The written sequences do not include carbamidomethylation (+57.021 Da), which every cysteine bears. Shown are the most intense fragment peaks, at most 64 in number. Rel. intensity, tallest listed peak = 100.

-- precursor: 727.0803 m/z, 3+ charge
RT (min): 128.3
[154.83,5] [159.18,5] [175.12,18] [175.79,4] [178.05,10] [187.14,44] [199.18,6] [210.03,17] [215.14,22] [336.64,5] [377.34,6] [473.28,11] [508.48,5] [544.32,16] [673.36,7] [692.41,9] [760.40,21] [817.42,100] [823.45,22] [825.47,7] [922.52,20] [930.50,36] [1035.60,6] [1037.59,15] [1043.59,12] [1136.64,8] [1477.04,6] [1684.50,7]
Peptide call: TLPPKQLGAMVILGSEAQGLR (confidence 99%)
Elemental formula: C96H167N27O28S
Error: -0.2 ppm
Intensity explained: 67%
Precursor neutral mass: 2178.219 Da
Residues the ladder does not order: T1-L2, P3-M10, Q18-L20
Fragment ions: [(817.42, "y8"), (187.14, "a2"), (930.50, "y9"), (215.14, "b2"), (760.40, "y7"), (175.12, "y1"), (544.32, "y5"), (1037.59, "b10"), (1043.59, "y10"), (473.28, "y4"), (673.36, "y6")]

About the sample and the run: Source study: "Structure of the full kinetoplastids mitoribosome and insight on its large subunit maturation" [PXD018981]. Species listed for the study: Leishmania tarentolae and Trypanosoma cruzi cruzi. Digestion enzyme: trypsin. Acquisition: HCD on Q Exactive.